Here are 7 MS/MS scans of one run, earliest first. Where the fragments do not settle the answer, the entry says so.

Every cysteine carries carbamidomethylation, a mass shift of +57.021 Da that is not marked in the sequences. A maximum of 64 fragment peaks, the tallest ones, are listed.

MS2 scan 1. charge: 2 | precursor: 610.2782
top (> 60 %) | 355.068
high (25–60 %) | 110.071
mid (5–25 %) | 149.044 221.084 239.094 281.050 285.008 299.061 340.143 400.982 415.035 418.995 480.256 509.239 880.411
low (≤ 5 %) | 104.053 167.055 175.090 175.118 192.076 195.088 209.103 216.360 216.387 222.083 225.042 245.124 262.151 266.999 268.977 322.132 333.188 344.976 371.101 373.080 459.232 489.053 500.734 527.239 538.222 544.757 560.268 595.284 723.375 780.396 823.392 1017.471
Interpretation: MAHGK(succ)DFASR (prob. 90%)
Backbone bonds with an ion: 9 of 9
Fragment assignments:
ion	m/z
y1+ +R	175.118
y2+ +S	262.151
y3+ +A	333.188
y4+ +F	480.256
y5+ +D	595.284
y6+ +K(succ)	823.392
y7+ +G	880.411
y8+ +H	1017.471
y8++	509.239
y9++ +A	544.757
b3+ +MAH	340.143
y2-NH3+	245.124
y8-NH3++	500.734
b3-H2O+	322.132
a2+	175.090
int. HGK(succ)D	538.222
immonium M	104.053
immonium H	110.071

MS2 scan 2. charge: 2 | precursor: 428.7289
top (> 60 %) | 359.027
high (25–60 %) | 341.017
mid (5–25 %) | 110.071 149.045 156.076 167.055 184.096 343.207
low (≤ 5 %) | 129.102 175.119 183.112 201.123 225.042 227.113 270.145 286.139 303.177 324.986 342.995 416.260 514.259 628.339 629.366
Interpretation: K(succ)GLDPAR (prob. 40%)
Fragment assignments:
ion	m/z
y1+ +R	175.119
y3+ +PA	343.207
y6+ +GLD	628.339
b2+ +K(succ)G	286.139
b4+ +LD	514.259
a1+	201.123

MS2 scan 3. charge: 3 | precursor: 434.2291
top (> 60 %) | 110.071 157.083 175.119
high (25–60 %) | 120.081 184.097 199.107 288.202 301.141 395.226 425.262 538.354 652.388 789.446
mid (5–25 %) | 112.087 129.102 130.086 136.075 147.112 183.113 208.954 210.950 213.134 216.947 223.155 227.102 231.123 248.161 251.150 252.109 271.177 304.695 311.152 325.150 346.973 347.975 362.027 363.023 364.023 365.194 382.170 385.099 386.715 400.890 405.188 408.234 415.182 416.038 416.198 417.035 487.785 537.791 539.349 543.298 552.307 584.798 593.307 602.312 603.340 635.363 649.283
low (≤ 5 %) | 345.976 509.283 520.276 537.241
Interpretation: PEGK(succ)HNLHLR (prob. 90%)
Backbone bonds with an ion: 9 of 9
Fragment assignments:
ion	m/z
y1+ +R	175.119
y2+ +L	288.202
y3+ +H	425.262
y3++	213.134
y5+ +NL	652.388
y6+ +H	789.446
y6++	395.226
y7++ +K(succ)	509.283
y8++ +G	537.791
y9++ +E	602.312
b2+ +PE	227.102
b5++ +GK(succ)H	325.150
b6++ +N	382.170
y2-NH3+	271.177
y3-NH3+	408.234
y5-NH3+	635.363
y6-NH3++	386.715
y9-H2O++	593.307
a2+	199.107
int. LH-CO	223.155
int. LH	251.150
int. HN	252.109
int. HNL	365.194
int. EGK(succ)	415.182
int. GK(succ)HN	537.241
immonium H	110.071
immonium R-NH3	112.087

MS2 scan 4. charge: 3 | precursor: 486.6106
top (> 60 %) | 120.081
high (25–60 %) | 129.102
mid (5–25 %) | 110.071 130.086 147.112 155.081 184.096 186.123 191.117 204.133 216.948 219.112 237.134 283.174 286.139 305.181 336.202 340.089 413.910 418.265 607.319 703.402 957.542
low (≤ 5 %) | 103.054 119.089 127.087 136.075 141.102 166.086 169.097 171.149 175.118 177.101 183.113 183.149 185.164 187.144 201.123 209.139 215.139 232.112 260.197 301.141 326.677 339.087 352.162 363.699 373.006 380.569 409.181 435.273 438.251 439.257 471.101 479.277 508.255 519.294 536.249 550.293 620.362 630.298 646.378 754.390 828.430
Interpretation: FAPGKPLK(succ)CVIK (prob. 40%)
Fragment assignments:
ion	m/z
y1+ +K	147.112
y2+ +I	260.197
y4+ +CV	519.294
y7+ +PLK(succ)	957.542
y7++	479.277
y10++ +PGK	620.362
y10+++	413.910
b2+ +FA	219.112
y1-H2O+	129.102
y1-NH3+	130.086
a2+	191.117
int. PGK	283.174
int. PLK(succ)	439.257
immonium F	120.081

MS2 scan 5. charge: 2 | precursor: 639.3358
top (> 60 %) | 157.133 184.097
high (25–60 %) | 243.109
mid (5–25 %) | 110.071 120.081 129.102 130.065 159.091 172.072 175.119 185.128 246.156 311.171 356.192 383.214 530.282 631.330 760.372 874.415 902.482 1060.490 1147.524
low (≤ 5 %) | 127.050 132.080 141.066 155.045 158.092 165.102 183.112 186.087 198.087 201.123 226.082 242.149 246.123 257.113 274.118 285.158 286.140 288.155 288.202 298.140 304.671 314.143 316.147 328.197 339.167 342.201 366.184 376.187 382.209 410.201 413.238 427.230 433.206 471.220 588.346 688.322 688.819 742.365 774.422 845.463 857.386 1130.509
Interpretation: FK(succ)GAWSNVLR (prob. 75%)
Fragment assignments:
ion	m/z
y1+ +R	175.119
y2+ +L	288.202
y5+ +SNV	588.346
y6+ +W	774.422
y7+ +A	845.463
y8+ +G	902.482
b2+ +FK(succ)	376.187
b3+ +G	433.206
y1-NH3+	158.092
immonium F	120.081
immonium W	159.091

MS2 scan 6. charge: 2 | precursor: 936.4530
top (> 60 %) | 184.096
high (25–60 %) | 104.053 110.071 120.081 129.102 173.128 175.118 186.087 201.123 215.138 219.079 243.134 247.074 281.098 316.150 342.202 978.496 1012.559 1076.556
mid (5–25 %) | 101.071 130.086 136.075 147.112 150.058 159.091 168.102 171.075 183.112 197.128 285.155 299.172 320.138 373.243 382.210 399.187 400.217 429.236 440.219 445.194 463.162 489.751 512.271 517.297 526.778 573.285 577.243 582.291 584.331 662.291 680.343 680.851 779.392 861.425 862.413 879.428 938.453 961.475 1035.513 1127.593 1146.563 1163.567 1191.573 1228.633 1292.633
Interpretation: QQHGK(succ)TVVGQITVDMM (prob. 40%)
Fragment assignments:
ion	m/z
y1+ +M	150.058
y2+ +M	281.098
b7+	879.428
b8+ +V	978.496
b8++	489.751
b9+ +G	1035.513
b10+ +Q	1163.567
b10++	582.291
b5-NH3+	662.291
b7-H2O+	861.425
b8-NH3+	961.475
b10-H2O++	573.285
a1+	101.071
int. VGQ	285.155
int. GQI	299.172
int. TVD	316.150
int. GQIT	400.217
immonium M	104.053
immonium H	110.071

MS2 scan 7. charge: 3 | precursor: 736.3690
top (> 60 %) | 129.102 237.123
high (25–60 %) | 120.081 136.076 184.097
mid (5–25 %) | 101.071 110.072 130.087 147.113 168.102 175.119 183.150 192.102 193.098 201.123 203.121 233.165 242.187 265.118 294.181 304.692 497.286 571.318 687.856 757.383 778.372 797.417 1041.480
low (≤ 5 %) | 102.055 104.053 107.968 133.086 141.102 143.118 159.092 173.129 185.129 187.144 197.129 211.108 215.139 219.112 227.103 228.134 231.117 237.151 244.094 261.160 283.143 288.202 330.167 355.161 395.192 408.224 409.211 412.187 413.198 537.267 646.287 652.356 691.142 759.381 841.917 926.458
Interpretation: TYFLK(succ)PSKTN(deam)EFLENFK (prob. 40%)
Fragment assignments:
ion	m/z
y1+ +K	147.113
y2+ +F	294.181
y3+ +N	408.224
y4+ +E	537.267
y6+ +FL	797.417
y7+ +E	926.458
y8+ +N(deam)	1041.480
y13++	841.917
b2+ +TY	265.118
b3+ +F	412.187
y1-H2O+	129.102
y1-NH3+	130.087
a2+	237.123
int. FL-CO	233.165
int. EN	244.094
int. FL	261.160
immonium E	102.055
immonium F	120.081
immonium Y	136.076

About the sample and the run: The sample was obtained from Mus musculus. The study asks how lysine succinylation of brain proteins changes after intracerebral hemorrhage in mice. Hemorrhage was induced by collagenase injection into the left striatum, with saline-injected sham controls. Brain tissue was taken 3 days later for label-free quantitative succinylproteomics, with three biological replicates per group. Sample details: strain: C57BL/6; material: brain tissue; treatment: sham (saline injection); time: 3 days after surgery; extract: succinyllysine-enriched peptides. Proteins were digested with trypsin. Spectra were acquired by HCD fragmentation; the instrument was Q Exactive HF.